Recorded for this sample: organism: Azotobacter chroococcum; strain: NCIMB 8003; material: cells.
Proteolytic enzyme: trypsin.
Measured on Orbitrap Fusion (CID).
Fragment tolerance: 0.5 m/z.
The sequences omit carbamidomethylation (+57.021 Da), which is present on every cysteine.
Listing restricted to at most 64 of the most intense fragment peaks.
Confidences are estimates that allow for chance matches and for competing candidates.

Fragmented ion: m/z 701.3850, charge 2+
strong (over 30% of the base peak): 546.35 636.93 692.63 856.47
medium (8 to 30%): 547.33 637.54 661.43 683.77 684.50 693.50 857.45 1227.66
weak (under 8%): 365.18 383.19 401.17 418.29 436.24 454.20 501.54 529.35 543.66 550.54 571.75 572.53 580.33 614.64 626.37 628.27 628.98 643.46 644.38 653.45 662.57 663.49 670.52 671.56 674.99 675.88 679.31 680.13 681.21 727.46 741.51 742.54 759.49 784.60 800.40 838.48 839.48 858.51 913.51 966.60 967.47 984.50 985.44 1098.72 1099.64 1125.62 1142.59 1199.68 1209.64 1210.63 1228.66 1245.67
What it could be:
1. EIGTALRDKNER (high, 99%)
Chemical formula: C57H100N20O21 | Theoretical neutral mass: 1400.7372 Da | Bonds covered: 6 of 11 | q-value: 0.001
Identified fragments:
mz,ion
383.19,b4-H2O
418.29,y3
529.35,y4-NH3
546.35,y4
547.33,y4 M+1
580.33,y10²⁺
636.93,y11²⁺
643.46,y5-H2O
661.43,y5
692.63,precursor-H2O²⁺
741.51,b7
742.54,b7 M+1
800.40,y6-NH3
838.48,b8-H2O
856.47,b8
857.45,b8 M+1
1142.59,y10-NH3
1209.64,b11-H2O
1227.66,b11
1228.66,b11 M+1